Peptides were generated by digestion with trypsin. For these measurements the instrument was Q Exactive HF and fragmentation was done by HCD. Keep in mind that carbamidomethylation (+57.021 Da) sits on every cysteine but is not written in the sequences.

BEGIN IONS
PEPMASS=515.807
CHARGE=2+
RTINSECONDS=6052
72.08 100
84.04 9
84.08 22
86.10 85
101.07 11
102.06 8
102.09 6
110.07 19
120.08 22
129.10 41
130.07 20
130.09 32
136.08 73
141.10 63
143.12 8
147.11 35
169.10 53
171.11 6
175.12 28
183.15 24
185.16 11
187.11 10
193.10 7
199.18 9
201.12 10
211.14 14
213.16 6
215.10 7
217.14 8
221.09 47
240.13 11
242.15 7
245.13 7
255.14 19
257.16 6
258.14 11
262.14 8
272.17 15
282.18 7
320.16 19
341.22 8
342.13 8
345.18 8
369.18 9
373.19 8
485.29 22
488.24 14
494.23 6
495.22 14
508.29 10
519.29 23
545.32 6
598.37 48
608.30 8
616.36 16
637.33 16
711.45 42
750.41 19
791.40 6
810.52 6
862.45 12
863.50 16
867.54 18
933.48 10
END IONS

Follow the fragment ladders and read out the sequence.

The precursor at m/z 515.807, charge 2+, has a neutral mass of 1029.599 Da.

Here is the y series, read from the C-terminus and starting from water plus a proton (19.018):
y1 175.12: +156.10 = R
y2 272.17: +97.05 = P
y4 485.29: +213.12 = a gap that fits G + R, or N + V (order open)
y5 598.37: +113.08 = L/I
y6 711.45: +113.08 = L/I
y7 810.52: +99.07 = V
y8 867.54: +57.02 = G
From the last y ion up to MH+: 163.07 = Y

The b series is read from the N-terminus and starts from a proton (1.007):
b2 221.09: +220.08 = a gap that fits G + Y (order open)
b3 320.16: +99.07 = V

Putting the steps together: YGVLL[gap 213.12]PR. This is not a full sequence. L is written for L/I.

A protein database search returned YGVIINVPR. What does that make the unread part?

NV weighs 213.111, for the gap of 213.12.
Whole peptide: calculated 1029.597 Da, measured 1029.599.

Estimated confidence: 0.99
Peaks accounted for:
mz,ion
72.08,imm V
86.10,imm L/I
136.08,imm Y
598.37,y5
221.09,b2
711.45,y6
175.12,y1
485.29,y4
320.16,b3
255.14,y2-NH3
867.54,y8
272.17,y2
185.16,int(VI-CO)
341.22,int(IIN)
193.10,a2
213.16,int(VI)
810.52,y7